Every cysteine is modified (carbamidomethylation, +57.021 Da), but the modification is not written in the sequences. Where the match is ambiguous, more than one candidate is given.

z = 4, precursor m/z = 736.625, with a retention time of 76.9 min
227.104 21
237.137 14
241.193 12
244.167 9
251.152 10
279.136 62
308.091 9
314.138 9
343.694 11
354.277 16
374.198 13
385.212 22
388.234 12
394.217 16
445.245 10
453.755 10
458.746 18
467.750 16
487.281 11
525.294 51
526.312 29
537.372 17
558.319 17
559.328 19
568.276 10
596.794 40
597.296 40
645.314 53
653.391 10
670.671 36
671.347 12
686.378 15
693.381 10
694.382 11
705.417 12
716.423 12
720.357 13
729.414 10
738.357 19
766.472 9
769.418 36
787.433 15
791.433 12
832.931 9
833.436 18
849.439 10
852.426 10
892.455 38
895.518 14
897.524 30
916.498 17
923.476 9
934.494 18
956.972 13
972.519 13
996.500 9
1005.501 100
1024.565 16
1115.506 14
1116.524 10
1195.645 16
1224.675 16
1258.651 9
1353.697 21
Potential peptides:
1. VHHIAQTFPESDEVESLEELKHVNR	0.99
Modified residues: none
Explained intensity: 50%
Backbone bonds with an ion: 17 of 24
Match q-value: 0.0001
Observed mass: 2942.471 Da
Order not fixed by the main ion series: V1-H2, S11-D12, E13-E15, S16-L17, V23-R25
Marked peaks: 388.234 y3, 525.294 y4, 653.391 y5, 766.472 y6, 895.518 y7, 1024.565 y8, 1224.675 y10, 791.433 y13++, 892.455 y15++, 956.972 y16++, 1005.501 y17++, 670.671 y17+++, 237.137 b2, 374.198 b3, 487.281 b4, 558.319 b5, 686.378 b6, 343.694 b6++, 787.433 b7, 394.217 b7++, 934.494 b8, 467.750 b8++, 996.500 y17-H2O++, 769.418 b7-H2O, 385.212 b7-H2O++, 916.498 b8-H2O, 458.746 b8-H2O++, 227.104 int PE, 251.152 int HI, 314.138 int PES

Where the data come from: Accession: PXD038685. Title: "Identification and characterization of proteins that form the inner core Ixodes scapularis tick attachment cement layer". Species in the dataset: Ixodes scapularis and Oryctolagus cuniculus. Sample details: extract: urea protein extract, trypsin digest. Proteins were cut into peptides with trypsin. These spectra were measured on Q Exactive HF.